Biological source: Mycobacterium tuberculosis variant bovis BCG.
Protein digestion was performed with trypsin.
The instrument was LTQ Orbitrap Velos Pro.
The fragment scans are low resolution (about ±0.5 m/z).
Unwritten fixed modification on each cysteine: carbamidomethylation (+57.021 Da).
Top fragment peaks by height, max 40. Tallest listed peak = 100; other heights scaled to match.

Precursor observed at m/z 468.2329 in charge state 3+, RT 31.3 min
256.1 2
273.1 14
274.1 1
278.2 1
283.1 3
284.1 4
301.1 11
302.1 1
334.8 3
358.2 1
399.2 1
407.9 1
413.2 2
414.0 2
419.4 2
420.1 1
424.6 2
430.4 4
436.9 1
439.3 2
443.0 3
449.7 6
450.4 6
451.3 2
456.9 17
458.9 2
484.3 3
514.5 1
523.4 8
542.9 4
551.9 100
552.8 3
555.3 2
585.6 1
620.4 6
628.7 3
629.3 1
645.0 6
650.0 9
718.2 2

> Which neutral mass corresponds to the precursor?
Subtract 1.00728 from the m/z and multiply the result by 3: 1401.677 Da.

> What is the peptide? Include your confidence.
NWGFTELAAHTR, 0.99

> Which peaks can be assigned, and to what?
- a2, 273.1
- b2-H2O, 283.1
- b2-NH3, 284.1
- b2, 301.1
- y6 2+, 334.8
- y3, 413.2
- y8 2+, 449.7
- y4, 484.3
- y9 2+, 523.4
- y10 2+, 551.9
- y5, 555.3
- y11 2+, 645.0